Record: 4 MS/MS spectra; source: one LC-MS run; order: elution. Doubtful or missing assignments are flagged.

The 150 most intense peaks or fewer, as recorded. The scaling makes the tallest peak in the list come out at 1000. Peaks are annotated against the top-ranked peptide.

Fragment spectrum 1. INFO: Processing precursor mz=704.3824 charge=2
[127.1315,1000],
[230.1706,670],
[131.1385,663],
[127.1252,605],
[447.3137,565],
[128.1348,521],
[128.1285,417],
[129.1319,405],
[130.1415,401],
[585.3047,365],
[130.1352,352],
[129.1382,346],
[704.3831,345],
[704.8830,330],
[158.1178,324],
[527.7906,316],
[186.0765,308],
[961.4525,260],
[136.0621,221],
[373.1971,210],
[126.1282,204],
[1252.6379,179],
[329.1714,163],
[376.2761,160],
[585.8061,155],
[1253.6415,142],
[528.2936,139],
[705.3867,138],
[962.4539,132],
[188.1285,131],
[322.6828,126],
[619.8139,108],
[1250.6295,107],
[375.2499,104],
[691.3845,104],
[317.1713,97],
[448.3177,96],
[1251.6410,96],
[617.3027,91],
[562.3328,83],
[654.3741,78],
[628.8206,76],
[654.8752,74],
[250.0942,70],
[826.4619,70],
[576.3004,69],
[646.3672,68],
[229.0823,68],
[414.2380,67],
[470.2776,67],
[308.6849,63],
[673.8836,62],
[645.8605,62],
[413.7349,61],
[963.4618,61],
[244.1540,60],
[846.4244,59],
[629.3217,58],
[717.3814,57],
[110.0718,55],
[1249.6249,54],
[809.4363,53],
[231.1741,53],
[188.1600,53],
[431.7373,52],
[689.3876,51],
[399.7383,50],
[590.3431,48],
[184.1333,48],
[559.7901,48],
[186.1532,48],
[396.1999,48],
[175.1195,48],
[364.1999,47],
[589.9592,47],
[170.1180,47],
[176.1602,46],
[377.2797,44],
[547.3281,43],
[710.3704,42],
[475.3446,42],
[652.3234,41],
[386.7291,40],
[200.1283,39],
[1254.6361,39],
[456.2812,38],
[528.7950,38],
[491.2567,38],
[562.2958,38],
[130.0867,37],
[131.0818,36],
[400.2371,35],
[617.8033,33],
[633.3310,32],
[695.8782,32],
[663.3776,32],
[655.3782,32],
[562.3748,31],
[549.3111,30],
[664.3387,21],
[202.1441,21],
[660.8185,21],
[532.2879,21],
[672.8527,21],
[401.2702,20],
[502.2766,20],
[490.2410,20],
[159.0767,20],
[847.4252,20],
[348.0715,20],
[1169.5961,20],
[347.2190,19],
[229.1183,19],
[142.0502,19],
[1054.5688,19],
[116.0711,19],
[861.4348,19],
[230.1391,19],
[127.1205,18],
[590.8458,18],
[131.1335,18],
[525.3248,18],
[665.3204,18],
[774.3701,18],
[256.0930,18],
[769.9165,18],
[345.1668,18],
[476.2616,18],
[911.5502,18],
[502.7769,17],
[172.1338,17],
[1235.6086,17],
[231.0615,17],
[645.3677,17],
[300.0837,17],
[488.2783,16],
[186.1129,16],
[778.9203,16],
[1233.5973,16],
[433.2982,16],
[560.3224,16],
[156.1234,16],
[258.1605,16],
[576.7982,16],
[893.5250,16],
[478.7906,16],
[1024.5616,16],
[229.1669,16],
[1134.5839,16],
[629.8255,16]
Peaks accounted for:
376.2761	y1 +K[TMT6plex]
447.3137	y2 +A
691.3845	y4 +ED
717.3814	b3 +[TMT6plex]-QMK[Succinyl]
846.4244	b4 +E
961.4525	b5 +D
689.3876	a3
704.3831	precursor 2+
230.1706	whole tag
126.1282	reporter ion
127.1205	reporter ion
127.1252	reporter ion
127.1315	reporter ion
128.1285	reporter ion
128.1348	reporter ion
129.1319	reporter ion
129.1382	reporter ion
130.1352	reporter ion
130.1415	reporter ion
131.1335	reporter ion
131.1385	reporter ion
231.1741	whole tag isotope
377.2797	y1 isotope
448.3177	y2 isotope
704.8830	precursor 2+ isotope
705.3867	precursor 2+ 2nd isotope
847.4252	b4 isotope
962.4539	b5 isotope
963.4618	b5 2nd isotope
Candidates, best first:
1) [TMT6plex]-QMK[Succinyl]EDAK[TMT6plex], probability 85%
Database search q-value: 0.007
Protein's organism: Mus musculus

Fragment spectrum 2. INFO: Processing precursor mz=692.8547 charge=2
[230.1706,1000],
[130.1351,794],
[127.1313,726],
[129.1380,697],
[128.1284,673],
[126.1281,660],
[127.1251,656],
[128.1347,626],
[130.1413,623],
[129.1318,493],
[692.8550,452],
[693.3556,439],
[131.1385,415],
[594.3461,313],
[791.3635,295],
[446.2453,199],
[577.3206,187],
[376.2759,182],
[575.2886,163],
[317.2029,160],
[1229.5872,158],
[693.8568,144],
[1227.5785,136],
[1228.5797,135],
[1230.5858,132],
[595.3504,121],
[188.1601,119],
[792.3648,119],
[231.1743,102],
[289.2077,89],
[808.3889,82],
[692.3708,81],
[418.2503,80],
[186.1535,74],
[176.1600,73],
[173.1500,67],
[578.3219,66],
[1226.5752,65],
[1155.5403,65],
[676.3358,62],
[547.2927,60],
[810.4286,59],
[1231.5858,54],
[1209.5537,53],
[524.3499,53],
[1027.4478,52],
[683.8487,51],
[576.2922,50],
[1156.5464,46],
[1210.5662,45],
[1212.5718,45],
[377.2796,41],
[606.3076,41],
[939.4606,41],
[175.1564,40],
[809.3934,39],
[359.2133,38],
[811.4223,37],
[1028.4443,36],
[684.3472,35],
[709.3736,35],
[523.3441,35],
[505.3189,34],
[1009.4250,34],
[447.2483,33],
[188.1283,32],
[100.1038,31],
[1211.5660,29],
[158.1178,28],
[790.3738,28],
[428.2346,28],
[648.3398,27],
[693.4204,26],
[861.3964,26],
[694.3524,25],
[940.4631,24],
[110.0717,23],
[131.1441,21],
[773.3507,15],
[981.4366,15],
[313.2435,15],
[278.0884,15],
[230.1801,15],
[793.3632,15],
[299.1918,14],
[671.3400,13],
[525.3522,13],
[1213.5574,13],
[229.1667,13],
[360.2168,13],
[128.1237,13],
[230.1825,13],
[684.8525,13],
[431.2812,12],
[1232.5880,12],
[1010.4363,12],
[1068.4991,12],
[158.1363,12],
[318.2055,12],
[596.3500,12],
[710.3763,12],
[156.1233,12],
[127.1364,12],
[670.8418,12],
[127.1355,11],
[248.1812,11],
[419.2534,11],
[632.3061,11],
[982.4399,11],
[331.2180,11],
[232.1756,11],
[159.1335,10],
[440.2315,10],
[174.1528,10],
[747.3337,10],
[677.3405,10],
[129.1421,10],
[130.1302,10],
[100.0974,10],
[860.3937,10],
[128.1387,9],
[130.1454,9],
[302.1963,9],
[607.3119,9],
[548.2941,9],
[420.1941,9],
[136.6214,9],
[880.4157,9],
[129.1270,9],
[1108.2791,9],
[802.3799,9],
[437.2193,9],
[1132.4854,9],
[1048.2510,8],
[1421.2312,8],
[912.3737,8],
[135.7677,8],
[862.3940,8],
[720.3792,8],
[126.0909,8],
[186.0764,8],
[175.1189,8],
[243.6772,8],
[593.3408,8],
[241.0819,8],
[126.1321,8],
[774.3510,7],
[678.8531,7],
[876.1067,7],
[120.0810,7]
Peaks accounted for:
376.2759	y1 +K[TMT6plex]
594.3461	y2 +W[Dioxidation]
709.3736	y3 +D
810.4286	y4 +T
939.4606	y5 +E
1068.4991	y6 +E
317.2029	b1 +[TMT6plex]-S
446.2453	b2 +E
575.2886	b3 +E
676.3358	b4 +T
791.3635	b5 +D
1009.4250	b6 +W[Dioxidation]
577.3206	y2-NH3
428.2346	b2-H2O
773.3507	b5-H2O
289.2077	a1
418.2503	a2
547.2927	a3
648.3398	a4
981.4366	a6
683.8487	precursor-H2O 2+
692.8550	precursor 2+
230.1706	whole tag
126.1281	reporter ion
126.1321	reporter ion
127.1251	reporter ion
127.1313	reporter ion
127.1355	reporter ion
127.1364	reporter ion
128.1237	reporter ion
128.1284	reporter ion
128.1347	reporter ion
128.1387	reporter ion
129.1270	reporter ion
129.1318	reporter ion
129.1380	reporter ion
129.1421	reporter ion
130.1302	reporter ion
130.1351	reporter ion
130.1413	reporter ion
130.1454	reporter ion
131.1385	reporter ion
131.1441	reporter ion
231.1743	whole tag isotope
232.1756	whole tag 2nd isotope
318.2055	b1 isotope
377.2796	y1 isotope
419.2534	a2 isotope
447.2483	b2 isotope
548.2941	a3 isotope
576.2922	b3 isotope
578.3219	y2-NH3 isotope
595.3504	y2 isotope
596.3500	y2 2nd isotope
677.3405	b4 isotope
684.3472	precursor-H2O 2+ isotope
684.8525	precursor-H2O 2+ 2nd isotope
693.3556	precursor 2+ isotope
693.8568	precursor 2+ 2nd isotope
694.3524	precursor 2+ 3rd isotope
710.3763	y3 isotope
774.3510	b5-H2O isotope
792.3648	b5 isotope
793.3632	b5 2nd isotope
940.4631	y5 isotope
982.4399	a6 isotope
1010.4363	b6 isotope
Candidates, best first:
1) [TMT6plex]-SEETDW[Dioxidation]K[TMT6plex], probability 90%
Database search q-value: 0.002
Protein's organism: Mus musculus

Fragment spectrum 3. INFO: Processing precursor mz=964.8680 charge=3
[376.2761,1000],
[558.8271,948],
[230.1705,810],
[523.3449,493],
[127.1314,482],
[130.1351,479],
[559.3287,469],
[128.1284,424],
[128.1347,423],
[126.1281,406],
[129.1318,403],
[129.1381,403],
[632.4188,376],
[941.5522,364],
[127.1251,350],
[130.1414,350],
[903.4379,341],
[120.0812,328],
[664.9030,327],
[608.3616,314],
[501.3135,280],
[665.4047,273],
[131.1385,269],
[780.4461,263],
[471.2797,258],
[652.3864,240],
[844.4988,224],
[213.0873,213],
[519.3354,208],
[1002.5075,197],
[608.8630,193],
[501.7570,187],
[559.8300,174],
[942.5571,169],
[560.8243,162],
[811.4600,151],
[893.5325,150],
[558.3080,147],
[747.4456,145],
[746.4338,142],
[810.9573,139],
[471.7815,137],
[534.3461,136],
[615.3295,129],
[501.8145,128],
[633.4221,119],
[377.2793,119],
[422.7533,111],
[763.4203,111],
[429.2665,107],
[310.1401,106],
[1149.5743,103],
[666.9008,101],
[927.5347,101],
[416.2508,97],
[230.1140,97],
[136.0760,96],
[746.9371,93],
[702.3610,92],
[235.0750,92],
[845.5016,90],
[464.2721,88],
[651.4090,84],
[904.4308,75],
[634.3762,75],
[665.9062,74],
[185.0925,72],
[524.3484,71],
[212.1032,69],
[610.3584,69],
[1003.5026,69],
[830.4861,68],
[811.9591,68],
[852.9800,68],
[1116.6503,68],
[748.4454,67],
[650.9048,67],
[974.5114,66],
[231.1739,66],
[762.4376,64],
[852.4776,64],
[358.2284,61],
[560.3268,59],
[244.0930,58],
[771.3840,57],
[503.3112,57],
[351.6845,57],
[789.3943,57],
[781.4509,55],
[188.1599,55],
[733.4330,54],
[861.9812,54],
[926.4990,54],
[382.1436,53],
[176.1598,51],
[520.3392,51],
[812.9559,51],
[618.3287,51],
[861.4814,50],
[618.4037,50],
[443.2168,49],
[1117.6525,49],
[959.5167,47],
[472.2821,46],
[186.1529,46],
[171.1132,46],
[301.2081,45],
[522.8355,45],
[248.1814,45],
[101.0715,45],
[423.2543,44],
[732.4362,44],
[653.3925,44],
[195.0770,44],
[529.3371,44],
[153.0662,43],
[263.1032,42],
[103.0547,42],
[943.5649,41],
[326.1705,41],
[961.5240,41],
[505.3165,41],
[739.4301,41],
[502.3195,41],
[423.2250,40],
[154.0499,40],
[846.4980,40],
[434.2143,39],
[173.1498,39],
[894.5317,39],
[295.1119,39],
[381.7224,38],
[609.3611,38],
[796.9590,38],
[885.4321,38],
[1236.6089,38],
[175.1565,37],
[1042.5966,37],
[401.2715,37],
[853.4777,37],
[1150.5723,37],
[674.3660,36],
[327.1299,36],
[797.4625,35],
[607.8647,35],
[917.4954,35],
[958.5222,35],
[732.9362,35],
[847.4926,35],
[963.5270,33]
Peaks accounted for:
376.2761	y1 +K[TMT6plex]
519.3354	y2 +E[Methyl]
632.4188	y3 +L
747.4456	y4 +D
844.4988	y5 +P
422.7533	y5 2+
941.5522	y6 +P
471.2797	y6 2+
1042.5966	y7 +T
416.2508	b1 +[TMT6plex]-W
529.3371	b2 +L
501.3135	b4 2+ +K[TMT6plex]D
1116.6503	b5 +D
558.8271	b5 2+
608.3616	b6 2+ +V
664.9030	b7 2+ +L
746.4338	b8 2+ +Y
810.9573	b9 2+ +E
861.4814	b10 2+ +T
852.4776	b10-H2O 2+
185.0925	internal PD-CO
213.0873	internal PD
310.1401	internal PPD
326.1705	internal PDL
423.2250	internal PPDL
443.2168	internal DDVL
136.0760	Imm-Y
230.1705	whole tag
126.1281	reporter ion
127.1251	reporter ion
127.1314	reporter ion
128.1284	reporter ion
128.1347	reporter ion
129.1318	reporter ion
129.1381	reporter ion
130.1351	reporter ion
130.1414	reporter ion
131.1385	reporter ion
231.1739	whole tag isotope
377.2793	y1 isotope
423.2543	y5 2+ isotope
471.7815	y6 2+ isotope
472.2821	y6 2+ 2nd isotope
501.8145	b4 2+ isotope
502.3195	b4 2+ 2nd isotope
520.3392	y2 isotope
559.3287	b5 2+ isotope
559.8300	b5 2+ 2nd isotope
560.3268	b5 2+ 3rd isotope
608.8630	b6 2+ isotope
609.3611	b6 2+ 2nd isotope
633.4221	y3 isotope
665.4047	b7 2+ isotope
665.9062	b7 2+ 2nd isotope
746.9371	b8 2+ isotope
748.4454	y4 isotope
811.4600	b9 2+ isotope
811.9591	b9 2+ 2nd isotope
845.5016	y5 isotope
846.4980	y5 2nd isotope
852.9800	b10-H2O 2+ isotope
853.4777	b10-H2O 2+ 2nd isotope
861.9812	b10 2+ isotope
942.5571	y6 isotope
943.5649	y6 2nd isotope
1117.6525	b5 isotope
Candidates, best first:
1) [TMT6plex]-WLK[TMT6plex]DDVLYETETPPDLE[Methyl]K[TMT6plex], probability 90%
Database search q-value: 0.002
Protein's organism: Mus musculus

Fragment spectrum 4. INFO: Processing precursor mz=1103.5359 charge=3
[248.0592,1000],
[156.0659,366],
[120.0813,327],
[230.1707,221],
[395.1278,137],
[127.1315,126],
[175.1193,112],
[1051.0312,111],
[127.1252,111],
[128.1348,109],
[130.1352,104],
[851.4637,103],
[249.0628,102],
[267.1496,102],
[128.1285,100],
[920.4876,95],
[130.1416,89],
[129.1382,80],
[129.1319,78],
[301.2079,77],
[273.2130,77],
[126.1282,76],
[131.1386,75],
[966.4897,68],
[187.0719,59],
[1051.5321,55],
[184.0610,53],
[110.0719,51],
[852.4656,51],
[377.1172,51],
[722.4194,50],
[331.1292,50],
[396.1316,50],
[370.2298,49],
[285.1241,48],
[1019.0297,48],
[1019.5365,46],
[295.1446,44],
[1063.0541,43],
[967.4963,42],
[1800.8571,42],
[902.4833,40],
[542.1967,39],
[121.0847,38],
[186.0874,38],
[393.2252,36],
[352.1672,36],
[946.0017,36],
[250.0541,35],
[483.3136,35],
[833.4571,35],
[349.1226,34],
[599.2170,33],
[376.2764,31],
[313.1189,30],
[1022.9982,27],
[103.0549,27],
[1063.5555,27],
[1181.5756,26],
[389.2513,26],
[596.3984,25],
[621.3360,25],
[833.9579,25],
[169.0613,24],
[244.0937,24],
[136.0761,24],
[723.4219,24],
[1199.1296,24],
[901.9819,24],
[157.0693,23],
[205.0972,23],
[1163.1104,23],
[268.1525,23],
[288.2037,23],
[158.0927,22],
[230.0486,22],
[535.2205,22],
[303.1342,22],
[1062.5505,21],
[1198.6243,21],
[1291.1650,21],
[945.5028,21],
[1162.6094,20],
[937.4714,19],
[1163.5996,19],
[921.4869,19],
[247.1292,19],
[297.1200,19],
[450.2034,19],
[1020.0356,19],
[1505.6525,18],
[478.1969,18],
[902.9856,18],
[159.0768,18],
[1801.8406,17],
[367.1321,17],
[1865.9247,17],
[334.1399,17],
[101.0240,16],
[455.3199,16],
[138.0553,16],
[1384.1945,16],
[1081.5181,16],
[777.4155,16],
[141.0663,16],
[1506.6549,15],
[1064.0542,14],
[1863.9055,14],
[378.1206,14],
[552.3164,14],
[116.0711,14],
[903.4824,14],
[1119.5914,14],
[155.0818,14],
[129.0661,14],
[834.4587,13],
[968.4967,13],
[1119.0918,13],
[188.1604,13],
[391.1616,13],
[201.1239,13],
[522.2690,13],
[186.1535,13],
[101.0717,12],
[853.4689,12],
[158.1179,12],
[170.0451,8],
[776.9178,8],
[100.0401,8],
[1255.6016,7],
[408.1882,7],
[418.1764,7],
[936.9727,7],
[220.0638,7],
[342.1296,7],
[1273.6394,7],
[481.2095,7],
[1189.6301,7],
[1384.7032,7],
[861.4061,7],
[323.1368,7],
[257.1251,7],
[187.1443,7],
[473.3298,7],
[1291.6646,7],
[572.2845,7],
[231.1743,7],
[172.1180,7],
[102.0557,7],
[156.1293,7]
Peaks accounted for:
175.1193	y1 +R
288.2037	y2 +L
389.2513	y3 +T
552.3164	y4 +Y
722.4194	y6 +GL
851.4637	y7 +E
966.4897	y8 +D
1081.5181	y9 +D
158.0927	y1-NH3
833.4571	y7-H2O
101.0717	Imm-Q
102.0557	Imm-E
110.0719	Imm-H
120.0813	Imm-F
136.0761	Imm-Y
230.1707	whole tag
126.1282	reporter ion
127.1252	reporter ion
127.1315	reporter ion
128.1285	reporter ion
128.1348	reporter ion
129.1319	reporter ion
129.1382	reporter ion
130.1352	reporter ion
130.1416	reporter ion
131.1386	reporter ion
121.0847	Imm-F isotope
231.1743	whole tag isotope
723.4219	y6 isotope
834.4587	y7-H2O isotope
852.4656	y7 isotope
853.4689	y7 2nd isotope
967.4963	y8 isotope
968.4967	y8 2nd isotope
Candidates, best first:
1) [TMT6plex]-M[Oxidation]FFGEGQASLSFSHLNK[Succinyl]DDEGLYTLR isolated at M+1, probability 40%

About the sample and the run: This sample is of Mus musculus origin. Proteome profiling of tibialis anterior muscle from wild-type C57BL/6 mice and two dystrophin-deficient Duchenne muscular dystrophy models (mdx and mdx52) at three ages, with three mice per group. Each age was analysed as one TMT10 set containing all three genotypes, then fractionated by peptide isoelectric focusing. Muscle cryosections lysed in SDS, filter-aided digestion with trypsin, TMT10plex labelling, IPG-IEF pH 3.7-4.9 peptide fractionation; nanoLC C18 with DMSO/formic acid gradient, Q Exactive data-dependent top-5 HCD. Recorded for this sample: strain: C57BL/6 background; material: tibialis anterior muscle; health: mixed: healthy and Duchenne muscular dystrophy models; time: 80 weeks of age; multiplexed genotypes: wild type, mdx, mdx52 (3 mice each); fraction: IEF fraction 27. The protease here was trypsin. Precursors were fragmented using HCD; instrument: Q Exactive.